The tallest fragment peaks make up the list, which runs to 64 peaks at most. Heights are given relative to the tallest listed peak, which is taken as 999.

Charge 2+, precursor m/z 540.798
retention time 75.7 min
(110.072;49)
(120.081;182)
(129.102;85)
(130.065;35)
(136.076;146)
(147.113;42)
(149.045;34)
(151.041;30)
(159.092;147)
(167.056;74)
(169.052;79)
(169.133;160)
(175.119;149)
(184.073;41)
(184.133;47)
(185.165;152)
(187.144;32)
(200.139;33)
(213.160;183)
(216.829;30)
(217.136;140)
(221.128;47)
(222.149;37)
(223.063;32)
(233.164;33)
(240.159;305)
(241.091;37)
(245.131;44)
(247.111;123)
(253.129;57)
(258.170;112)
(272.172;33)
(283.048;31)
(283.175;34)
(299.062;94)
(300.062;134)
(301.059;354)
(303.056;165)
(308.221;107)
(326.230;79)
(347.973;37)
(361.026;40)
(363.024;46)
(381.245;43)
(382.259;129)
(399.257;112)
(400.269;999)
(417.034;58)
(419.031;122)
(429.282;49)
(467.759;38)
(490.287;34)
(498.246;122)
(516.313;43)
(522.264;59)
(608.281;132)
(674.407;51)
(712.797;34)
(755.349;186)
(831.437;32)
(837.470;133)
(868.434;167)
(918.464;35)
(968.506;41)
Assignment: VLIFSQMSR (confident)
Monoisotopic mass: 1079.5798 Da
Explained intensity: 18%
Bond coverage: 4 of 8
Species: Phaffia rhodozyma
Peak identities:
ion	m/z
imm. F	120.081
y1	175.119
a2	185.165
b2	213.160
y5	608.281
y6	755.349
y7	868.434

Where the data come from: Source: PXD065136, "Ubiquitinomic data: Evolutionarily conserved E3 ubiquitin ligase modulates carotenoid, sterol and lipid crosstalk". The specimen is from Phaffia rhodozyma. The proteins were cleaved with trypsin. Tandem mass spectra were obtained on Q Exactive HF-X by means of HCD fragmentation.